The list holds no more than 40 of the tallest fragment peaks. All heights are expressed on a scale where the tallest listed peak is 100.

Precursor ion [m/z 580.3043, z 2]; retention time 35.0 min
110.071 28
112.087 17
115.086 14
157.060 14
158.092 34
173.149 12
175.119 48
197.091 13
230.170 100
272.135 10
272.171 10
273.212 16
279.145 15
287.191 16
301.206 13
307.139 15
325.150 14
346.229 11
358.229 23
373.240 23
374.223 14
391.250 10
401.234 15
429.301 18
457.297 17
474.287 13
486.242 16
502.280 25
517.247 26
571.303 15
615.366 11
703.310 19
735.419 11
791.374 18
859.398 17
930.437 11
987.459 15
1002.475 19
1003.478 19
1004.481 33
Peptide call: (+229.16)-AGVGEGGGGGGR, 90%
PTMs: a TMT 6/10/11-plex tag on the N-terminus | Elemental formula: C43[13C]4H79N16[15N]O17 | Calculated monoisotopic mass: 1158.5944 Da | Error: -0.3 ppm | Matched intensity: 47% | Bonds covered: 5 of 11 | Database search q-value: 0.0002
Marked peaks: 112.087 R-NH3 immonium; 158.092 y1-NH3; 175.119 y1; 230.170 whole tag; 272.135 y3-NH3; 273.212 a1; 301.206 b1; 358.229 b2; 429.301 a3; 457.297 b3; 517.247 y7; 571.303 prec-H2O²⁺; 703.310 y9; 859.398 y11

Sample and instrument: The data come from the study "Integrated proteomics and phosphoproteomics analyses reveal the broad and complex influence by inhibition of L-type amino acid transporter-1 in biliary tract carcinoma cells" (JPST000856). The sample under study is from Homo sapiens. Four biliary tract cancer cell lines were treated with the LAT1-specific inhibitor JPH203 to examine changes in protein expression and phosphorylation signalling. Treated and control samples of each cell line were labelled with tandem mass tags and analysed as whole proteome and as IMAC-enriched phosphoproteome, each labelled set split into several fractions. Conditions of this sample: strain: KKU-055; material: biliary tract cancer cells; extract: whole proteome. The peptides result from digestion with trypsin. Acquisition instrument: Q Exactive.